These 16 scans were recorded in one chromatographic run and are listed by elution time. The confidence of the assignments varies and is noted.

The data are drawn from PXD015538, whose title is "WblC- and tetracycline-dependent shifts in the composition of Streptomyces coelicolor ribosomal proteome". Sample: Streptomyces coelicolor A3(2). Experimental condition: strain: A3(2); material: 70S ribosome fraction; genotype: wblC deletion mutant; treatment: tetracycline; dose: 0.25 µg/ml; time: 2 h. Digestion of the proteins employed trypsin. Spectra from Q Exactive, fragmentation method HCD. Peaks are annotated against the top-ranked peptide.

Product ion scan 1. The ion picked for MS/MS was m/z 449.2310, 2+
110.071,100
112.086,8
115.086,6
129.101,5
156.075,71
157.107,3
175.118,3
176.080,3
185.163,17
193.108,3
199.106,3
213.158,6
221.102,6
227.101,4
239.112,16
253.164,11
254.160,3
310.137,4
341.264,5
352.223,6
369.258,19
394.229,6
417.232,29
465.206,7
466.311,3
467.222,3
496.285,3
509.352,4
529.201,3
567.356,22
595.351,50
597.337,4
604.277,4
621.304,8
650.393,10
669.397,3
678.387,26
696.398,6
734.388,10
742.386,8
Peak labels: immonium H (110.071), y1 (156.075), b5 (595.351), prec-CH4SO²⁺ (417.232), b6-CH4SO (678.387), a5 (567.356), b3 (369.258), a2 (185.163), y2-CH4SO (239.112), y6-CH4SO (734.388), y5-CH4SO (621.304), b6 (742.386), immonium R-NH3 (112.086), y4-CH4SO (465.206), b2 (213.158), a3 (341.264), int(PE) (227.101), int(RP) (254.160), y4 (529.201), int(LRPE) (496.285), int(PE-CO) (199.106), b4 (466.311)
Interpretation: VLRPEM(+15.99)H
How sure: firm

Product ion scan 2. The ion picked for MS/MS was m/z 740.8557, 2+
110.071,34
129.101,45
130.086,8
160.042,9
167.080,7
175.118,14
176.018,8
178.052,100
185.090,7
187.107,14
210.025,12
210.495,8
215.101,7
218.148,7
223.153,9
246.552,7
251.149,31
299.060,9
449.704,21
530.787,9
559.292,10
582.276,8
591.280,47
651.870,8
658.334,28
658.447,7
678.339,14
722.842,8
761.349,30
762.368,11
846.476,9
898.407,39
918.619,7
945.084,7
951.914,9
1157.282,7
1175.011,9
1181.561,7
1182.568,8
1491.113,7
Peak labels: y11²⁺ (591.280), y8 (898.407), immonium H (110.071), y7 (761.349), y8²⁺ (449.704), y1 (175.118), y5 (559.292), y11-H2O²⁺ (582.276), y11 iso1 (1182.568), y11 (1181.561)
Interpretation: LADPSVHSDQANAR
How sure: good

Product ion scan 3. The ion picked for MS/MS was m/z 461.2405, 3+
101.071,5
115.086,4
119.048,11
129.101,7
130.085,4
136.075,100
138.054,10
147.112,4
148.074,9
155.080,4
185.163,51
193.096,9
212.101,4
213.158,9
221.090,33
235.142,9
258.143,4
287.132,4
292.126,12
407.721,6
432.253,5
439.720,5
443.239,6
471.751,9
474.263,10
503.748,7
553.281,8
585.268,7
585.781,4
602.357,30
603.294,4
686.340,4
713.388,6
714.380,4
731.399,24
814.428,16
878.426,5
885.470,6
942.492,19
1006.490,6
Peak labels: immonium Y (136.075), a2 (185.163), int(YG) (221.090), y5 (602.357), y6 (731.399), y9-CH4SO (942.492), int(YGA) (292.126), y9-CH4SO²⁺ (471.751), int(YG-CO) (193.096), b2 (213.158), y1-H2O (129.101), y9²⁺ (503.748), y6-H2O (713.388), y8-CH4SO (885.470), y9 (1006.490), y7-CH4SO²⁺ (407.721), y7²⁺ (439.720), y3 (432.253), y7 (878.426), y2-H2O (258.143), y1-NH3 (130.085), y1 (147.112)
Interpretation: IVYGAM(+15.99)EGLREK
How sure: firm

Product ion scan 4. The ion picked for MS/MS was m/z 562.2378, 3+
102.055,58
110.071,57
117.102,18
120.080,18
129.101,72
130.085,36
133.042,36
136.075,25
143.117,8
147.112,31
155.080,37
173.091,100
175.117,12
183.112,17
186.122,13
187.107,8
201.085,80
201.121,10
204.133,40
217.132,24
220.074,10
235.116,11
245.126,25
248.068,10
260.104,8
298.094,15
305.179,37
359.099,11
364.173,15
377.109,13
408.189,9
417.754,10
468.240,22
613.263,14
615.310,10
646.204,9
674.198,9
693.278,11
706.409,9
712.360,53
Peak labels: a2 (173.091), b2 (201.085), y1-H2O (129.101), immonium E (102.055), immonium H (110.071), y6 (712.360), y2 (204.133), y3 (305.179), immonium C(cam) (133.042), y1-NH3 (130.085), y1 (147.112), immonium Y (136.075), int(PF) (245.126), int(PF-CO) (217.132), y4 (468.240), immonium F (120.080), int(C(+57.02)H) (298.094), y10²⁺ (613.263), int(C(+57.02)SE) (377.109), y2-H2O (186.122), int(HP) (235.116), y11²⁺ (693.278), int(C(+57.02)SE-H2O) (359.099), y5 (615.310), int(C(+57.02)S-CO) (220.074), int(C(+57.02)S) (248.068), int(PFY) (408.189), y2-NH3 (187.107), int(VC(+57.02)) (260.104)
Interpretation: AEVC(+57.02)SEC(+57.02)HPFYTGK
How sure: firm

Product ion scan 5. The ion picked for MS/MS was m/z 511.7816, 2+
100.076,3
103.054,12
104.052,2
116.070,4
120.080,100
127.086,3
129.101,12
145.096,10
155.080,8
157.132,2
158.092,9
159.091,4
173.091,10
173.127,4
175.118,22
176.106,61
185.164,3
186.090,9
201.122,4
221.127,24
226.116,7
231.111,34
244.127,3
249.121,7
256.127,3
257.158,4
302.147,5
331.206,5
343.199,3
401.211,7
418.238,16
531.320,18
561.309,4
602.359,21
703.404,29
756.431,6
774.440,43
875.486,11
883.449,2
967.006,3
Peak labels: immonium F (120.080), y8 (774.440), b2-H2O (231.111), y7 (703.404), a2 (221.127), y1 (175.118), y6 (602.359), y5 (531.320), y4 (418.238), y9 (875.486), int(TA-CO) (145.096), int(TA) (173.091), y1-NH3 (158.092), int(TA-H2O) (155.080), y4-NH3 (401.211), b2 (249.121), int(ATA-H2O) (226.116), y8-H2O (756.431), b3-H2O (302.147), y3 (331.206), int(LS-CO) (173.127), y2-NH3 (257.158), int(LS) (201.122), int(ATA) (244.127), y7-H2O²⁺ (343.199)
Interpretation: FTATALSGVR
How sure: firm

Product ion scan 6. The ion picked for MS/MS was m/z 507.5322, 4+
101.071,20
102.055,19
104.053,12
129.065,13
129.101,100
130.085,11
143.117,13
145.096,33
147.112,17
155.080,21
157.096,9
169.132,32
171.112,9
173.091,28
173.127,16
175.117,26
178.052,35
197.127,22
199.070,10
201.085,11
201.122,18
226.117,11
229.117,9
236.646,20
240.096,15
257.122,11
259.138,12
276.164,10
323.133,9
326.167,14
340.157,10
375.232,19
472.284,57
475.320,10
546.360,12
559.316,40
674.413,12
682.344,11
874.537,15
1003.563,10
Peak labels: y1-H2O (129.101), immonium Q (101.071), immonium E (102.055), y1 (147.112), y8 (874.537), y6 (674.413), y5 (546.360), y1-NH3 (130.085), b6 (682.344), y4 (475.320), b3-NH3 (340.157), y9 (1003.563)
Interpretation: NNKPVEVATAESLQASLKK
How sure: good

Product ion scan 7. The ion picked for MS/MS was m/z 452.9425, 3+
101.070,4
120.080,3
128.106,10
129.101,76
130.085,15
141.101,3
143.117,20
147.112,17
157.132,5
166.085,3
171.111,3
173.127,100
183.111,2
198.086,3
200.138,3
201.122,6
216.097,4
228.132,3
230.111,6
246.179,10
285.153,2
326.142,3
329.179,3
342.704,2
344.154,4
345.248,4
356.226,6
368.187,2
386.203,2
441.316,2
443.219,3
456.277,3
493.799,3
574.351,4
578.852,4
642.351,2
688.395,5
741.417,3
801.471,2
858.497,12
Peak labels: y3²⁺ (173.127), y1-H2O (129.101), int(LG-CO) (143.117), y1 (147.112), y1-NH3 (130.085), y8 (858.497), y2 (246.179), b2 (201.122), int(TQ) (230.111), int(GLKG) (356.226), y6 (688.395), y3 (345.248), immonium Q (101.070), int(NTQ) (344.154), int(NT) (216.097), y11²⁺ (578.852), y5 (574.351), int(NTQ-H2O) (326.142), y9²⁺ (493.799), int(INT) (329.179), int(LG) (171.111), int(NTQV) (443.219), y4-NH3 (456.277), int(IN-CO) (200.138), int(NT-H2O) (198.086), int(IN) (228.132), y7 (801.471), int(GIN) (285.153), b2-H2O (183.111), int(GINT) (386.203)
Interpretation: SLGLKGINTQVVK
How sure: firm

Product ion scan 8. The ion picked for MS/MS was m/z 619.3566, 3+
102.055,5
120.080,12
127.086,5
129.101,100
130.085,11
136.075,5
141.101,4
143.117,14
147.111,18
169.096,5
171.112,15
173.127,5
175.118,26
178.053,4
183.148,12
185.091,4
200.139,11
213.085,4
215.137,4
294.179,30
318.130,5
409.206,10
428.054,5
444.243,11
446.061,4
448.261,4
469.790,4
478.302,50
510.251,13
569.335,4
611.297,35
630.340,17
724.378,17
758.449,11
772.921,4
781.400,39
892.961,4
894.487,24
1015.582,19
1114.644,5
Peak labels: y1 (175.118), y9 (1015.582), y6 (758.449), y10 (1114.644), immonium E (102.055)
Interpretation: IAKGSGVEVSAVKNLVER
How sure: tentative

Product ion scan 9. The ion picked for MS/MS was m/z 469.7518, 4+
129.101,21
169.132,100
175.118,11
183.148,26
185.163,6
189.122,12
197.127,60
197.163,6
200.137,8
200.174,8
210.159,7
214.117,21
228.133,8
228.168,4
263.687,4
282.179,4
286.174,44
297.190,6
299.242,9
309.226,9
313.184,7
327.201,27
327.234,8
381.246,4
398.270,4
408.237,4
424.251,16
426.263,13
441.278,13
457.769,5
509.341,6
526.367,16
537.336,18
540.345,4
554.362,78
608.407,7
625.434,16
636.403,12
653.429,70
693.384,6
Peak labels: y1 (175.118), y12²⁺ (693.384), y7²⁺ (457.769), y6²⁺ (408.237)
Interpretation: TNM(+15.99)KTGEALVIELERR
How sure: good

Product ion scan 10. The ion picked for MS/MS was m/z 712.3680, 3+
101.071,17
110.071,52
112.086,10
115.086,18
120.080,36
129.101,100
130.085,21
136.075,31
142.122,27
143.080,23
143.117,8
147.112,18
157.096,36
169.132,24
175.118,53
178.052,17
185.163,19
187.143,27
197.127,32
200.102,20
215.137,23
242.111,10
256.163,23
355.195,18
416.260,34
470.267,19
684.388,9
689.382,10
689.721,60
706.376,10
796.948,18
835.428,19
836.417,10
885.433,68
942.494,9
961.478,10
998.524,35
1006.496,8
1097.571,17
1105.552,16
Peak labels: y8 (885.433), y1 (175.118), immonium H (110.071), y9 (998.524), y4 (416.260), b2-H2O (197.127), a2 (187.143), b2 (215.137), b4-H2O (355.195), immonium Q (101.071), prec-H2O³⁺ (706.376), immonium R-NH3 (112.086)
Interpretation: LTSALTEAGGHVLPEQDGALR
How sure: good

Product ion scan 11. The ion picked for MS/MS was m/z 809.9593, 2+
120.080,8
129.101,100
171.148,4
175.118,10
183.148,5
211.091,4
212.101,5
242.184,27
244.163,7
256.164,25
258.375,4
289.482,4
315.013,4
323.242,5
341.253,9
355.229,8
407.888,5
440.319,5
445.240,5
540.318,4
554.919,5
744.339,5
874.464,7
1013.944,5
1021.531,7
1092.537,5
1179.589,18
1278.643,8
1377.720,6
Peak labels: y1-H2O (129.101), b2 (242.184), y11 (1179.589), b3 (341.253), immonium F (120.080), y12 (1278.643), y8 (874.464), y2 (244.163), y9 (1021.531), y13 (1377.720), b3-H2O (323.242), y10 (1092.537), y7-NH3 (744.339), b4 (440.319), y4 (445.240)
Interpretation: LKVVSAFLQTSNSPK
How sure: firm

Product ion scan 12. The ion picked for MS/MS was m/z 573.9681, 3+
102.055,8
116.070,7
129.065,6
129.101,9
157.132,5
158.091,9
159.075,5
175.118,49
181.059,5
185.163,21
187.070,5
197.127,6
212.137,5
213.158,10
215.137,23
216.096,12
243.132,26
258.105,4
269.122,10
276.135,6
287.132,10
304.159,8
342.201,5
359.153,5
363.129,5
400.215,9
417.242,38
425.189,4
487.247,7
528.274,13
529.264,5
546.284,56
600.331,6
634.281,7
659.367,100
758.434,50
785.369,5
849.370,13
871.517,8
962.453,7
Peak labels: y5 (659.367), y4 (546.284), y6 (758.434), y1 (175.118), y3 (417.242), int(IE) (243.132), int(IE-CO) (215.137), int(LV-CO) (185.163), b8 (849.370), y4-H2O (528.274), b2 (216.096), int(LV) (213.158), y2-NH3 (287.132), y1-NH3 (158.091), y3-NH3 (400.215), y7 (871.517), immonium E (102.055), y2 (304.159), b9 (962.453), int(M(+15.99)K) (276.135), int(TGEA) (359.153), b8-CH4SO (785.369), int(GE) (187.070), b3 (363.129), int(VIE) (342.201), int(TG) (159.075), b8²⁺ (425.189), int(GEA) (258.105)
Interpretation: TNM(+15.99)KTGEALVIELER
How sure: firm

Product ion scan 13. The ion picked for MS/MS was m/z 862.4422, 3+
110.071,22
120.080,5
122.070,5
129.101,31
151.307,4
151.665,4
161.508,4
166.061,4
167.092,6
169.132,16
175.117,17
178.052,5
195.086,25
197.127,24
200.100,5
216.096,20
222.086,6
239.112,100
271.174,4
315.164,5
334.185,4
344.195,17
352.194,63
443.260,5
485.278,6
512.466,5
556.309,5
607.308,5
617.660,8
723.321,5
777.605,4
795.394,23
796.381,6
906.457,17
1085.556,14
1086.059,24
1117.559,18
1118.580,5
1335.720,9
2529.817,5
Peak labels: b2 (239.112), b3 (352.194), int(GH) (195.086), y20-CH4SO²⁺ iso1 (1086.059), int(PV) (197.127), immonium H (110.071), y20²⁺ (1117.559), int(PVF) (344.195), y8 (906.457), y1 (175.117), int(PV-CO) (169.132), y20-CH4SO²⁺ (1085.556), int(GH-CO) (167.092), y5 (607.308), int(PVFV) (443.260), immonium F (120.080), b3-H2O (334.185)
Interpretation: THIPVFVTESM(+15.99)VGHKLGEFSPTR
How sure: tentative

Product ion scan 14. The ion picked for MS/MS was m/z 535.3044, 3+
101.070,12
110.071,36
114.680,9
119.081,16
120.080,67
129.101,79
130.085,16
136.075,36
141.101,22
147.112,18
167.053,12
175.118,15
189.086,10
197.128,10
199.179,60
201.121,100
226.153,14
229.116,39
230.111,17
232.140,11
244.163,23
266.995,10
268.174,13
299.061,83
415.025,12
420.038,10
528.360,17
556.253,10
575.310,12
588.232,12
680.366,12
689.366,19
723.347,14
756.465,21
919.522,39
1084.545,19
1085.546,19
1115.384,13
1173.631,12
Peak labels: y1-H2O (129.101), a2 (199.179), y7 (919.522), immonium Y (136.075), y2 (244.163), y6 (756.465), y11²⁺ (689.366), y1 (147.112), y4 (528.360), y1-NH3 (130.085), y2-H2O (226.153), y9²⁺ (575.310), y11-H2O²⁺ (680.366)
Interpretation: ILDLTEYLDRKPK
How sure: firm

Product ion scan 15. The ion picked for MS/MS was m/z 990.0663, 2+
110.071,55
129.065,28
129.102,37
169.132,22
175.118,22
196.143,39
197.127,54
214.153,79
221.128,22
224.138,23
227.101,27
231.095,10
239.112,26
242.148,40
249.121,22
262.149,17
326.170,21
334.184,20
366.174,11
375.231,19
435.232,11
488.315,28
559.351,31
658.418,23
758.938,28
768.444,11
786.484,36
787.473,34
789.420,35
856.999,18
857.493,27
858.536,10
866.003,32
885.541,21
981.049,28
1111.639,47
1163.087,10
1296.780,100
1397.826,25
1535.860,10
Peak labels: y11 (1296.780), immonium H (110.071), y15²⁺ (866.003), y13-H2O²⁺ (758.938), prec-H2O²⁺ (981.049), y4 (488.315), y15-NH3²⁺ (857.493), y12 (1397.826), y1 (175.118), a2 (221.128), b2 (249.121), int(PVH) (334.184), y3 (375.231), y15-H2O²⁺ (856.999), int(PVHT) (435.232), y7 (858.536)
Interpretation: TFPVHTPIVEKIELVTR
How sure: good

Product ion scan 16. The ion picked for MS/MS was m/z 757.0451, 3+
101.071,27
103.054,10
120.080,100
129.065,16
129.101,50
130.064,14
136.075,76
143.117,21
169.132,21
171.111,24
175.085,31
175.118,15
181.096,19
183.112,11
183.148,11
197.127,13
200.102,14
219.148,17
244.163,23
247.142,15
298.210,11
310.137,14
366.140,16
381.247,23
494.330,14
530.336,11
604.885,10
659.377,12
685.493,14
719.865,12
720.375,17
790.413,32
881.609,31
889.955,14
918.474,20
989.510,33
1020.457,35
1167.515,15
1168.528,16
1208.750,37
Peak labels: immonium F (120.080), y1-H2O (129.101), b9 (1020.457), y8 (989.510), immonium Q (101.071), y7 (918.474), b10 iso1 (1168.528), b10 (1167.515), y5 (659.377), y4 (530.336)
Interpretation: KGQDFTLDDFLAQMEQVRK
How sure: good